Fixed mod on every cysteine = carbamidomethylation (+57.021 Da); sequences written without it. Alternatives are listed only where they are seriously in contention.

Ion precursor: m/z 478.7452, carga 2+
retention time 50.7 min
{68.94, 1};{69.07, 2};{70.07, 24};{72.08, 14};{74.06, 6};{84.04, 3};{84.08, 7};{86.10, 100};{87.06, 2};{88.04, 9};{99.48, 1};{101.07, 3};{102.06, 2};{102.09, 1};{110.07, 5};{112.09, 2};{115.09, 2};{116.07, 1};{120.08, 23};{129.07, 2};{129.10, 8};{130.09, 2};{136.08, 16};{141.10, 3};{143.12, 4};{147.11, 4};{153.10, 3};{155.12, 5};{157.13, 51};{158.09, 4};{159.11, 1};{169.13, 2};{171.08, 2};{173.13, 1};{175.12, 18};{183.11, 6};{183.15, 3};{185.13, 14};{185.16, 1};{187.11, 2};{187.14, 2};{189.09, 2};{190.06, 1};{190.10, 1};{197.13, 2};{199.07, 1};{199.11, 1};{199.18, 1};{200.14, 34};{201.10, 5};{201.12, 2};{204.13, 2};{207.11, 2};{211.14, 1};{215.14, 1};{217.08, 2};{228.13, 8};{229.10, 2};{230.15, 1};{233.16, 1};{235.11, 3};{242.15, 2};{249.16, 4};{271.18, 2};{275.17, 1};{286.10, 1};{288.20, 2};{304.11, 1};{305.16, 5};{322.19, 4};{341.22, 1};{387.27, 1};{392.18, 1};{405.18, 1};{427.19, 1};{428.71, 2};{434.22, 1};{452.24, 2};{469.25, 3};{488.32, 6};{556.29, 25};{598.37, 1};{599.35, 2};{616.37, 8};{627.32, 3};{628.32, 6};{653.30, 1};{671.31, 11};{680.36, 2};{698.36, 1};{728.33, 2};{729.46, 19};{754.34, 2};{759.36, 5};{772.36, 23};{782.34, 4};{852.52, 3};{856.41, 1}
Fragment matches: imm. L/I at 86.10, a2+ at 157.13, y4+ at 556.29, imm. F at 120.08, y6+ at 772.36, y1+ at 175.12, b2+ at 185.13, y5+ at 671.31, imm. D at 88.04, imm. T at 74.06, y2-NH3+ at 305.16, y2+ at 322.19, y1-NH3+ at 158.09, internal-SF at 235.11, y3+ at 469.25, internal-TD at 217.08, internal-LT-H2O at 197.13, imm. R-NH3 at 112.09, internal-LT-CO at 187.14, internal-TD-CO at 189.09, y6-H2O+ at 754.34, internal-SF-CO at 207.11, internal-LT at 215.14, internal-TDS at 304.11, y7-H2O++ at 434.22, internal-TDS-H2O at 286.10, internal-TD-H2O at 199.07, y5-H2O+ at 653.30
Proposed peptide: ALTDSFFR, probability 99%
Chemical formula: C44H65N11O13
Calculated mass: 955.4763 Da
Precursor mass error: -0.5 ppm
Source protein: Choline transporter-like protein (PTTT1_LOCUS25506, A0A8J9SMY8)
Location: 274-281
Taxon: Phaeodactylum tricornutum
Observed mass: 955.476 Da
Stretches of unproven order: A1-L2

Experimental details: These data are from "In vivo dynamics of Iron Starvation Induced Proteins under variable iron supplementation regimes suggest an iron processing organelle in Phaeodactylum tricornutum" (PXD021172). The analysed material came from Phaeodactylum tricornutum. The sample: material: cells. Digestion enzyme: trypsin. The mass spectrometer used for acquisition was Q Exactive Plus.